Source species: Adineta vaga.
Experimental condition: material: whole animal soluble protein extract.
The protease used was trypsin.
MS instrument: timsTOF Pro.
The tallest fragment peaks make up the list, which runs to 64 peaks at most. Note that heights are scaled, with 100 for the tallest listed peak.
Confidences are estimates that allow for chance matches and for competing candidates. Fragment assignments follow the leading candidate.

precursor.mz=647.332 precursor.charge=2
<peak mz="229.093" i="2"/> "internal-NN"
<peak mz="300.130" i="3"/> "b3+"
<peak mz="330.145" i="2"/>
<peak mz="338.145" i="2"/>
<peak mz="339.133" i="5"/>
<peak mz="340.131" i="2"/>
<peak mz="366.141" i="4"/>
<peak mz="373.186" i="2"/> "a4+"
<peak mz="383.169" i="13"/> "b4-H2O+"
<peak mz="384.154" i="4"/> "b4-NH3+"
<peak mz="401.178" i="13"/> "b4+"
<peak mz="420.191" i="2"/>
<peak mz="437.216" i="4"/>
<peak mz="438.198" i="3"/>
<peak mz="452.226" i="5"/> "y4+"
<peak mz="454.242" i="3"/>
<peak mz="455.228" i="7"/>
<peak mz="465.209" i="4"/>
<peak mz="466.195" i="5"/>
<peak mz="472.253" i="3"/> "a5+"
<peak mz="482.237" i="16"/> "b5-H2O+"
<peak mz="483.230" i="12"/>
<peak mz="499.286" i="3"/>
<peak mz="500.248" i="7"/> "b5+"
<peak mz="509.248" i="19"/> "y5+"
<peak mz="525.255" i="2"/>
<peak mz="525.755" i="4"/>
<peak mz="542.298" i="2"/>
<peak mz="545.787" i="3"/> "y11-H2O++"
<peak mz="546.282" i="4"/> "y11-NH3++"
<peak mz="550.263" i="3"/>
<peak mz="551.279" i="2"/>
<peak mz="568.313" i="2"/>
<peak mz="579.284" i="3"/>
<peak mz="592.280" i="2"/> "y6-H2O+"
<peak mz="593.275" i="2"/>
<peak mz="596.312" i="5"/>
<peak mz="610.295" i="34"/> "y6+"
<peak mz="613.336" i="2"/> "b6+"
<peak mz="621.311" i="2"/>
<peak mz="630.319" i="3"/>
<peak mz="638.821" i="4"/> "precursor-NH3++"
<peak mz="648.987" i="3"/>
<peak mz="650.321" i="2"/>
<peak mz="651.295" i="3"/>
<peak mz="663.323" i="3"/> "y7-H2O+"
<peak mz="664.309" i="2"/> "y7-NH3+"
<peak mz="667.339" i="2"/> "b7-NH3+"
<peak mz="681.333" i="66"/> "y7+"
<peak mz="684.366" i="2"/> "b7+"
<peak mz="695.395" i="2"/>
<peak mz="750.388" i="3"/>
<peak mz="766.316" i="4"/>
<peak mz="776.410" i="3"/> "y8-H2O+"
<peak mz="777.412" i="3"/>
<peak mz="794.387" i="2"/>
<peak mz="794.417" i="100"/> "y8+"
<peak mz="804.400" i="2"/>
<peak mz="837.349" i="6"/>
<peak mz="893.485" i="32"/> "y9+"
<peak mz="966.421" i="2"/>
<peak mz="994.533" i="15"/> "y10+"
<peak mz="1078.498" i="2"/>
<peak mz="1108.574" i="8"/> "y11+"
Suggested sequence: ANNTVLATGGYGR [secure, 99%]
Modifications: none
Theoretical neutral mass: 1292.6473 Da
Intensity explained: 75%
Bond coverage: 8 of 12
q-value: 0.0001
Precursor neutral mass: 1292.649 Da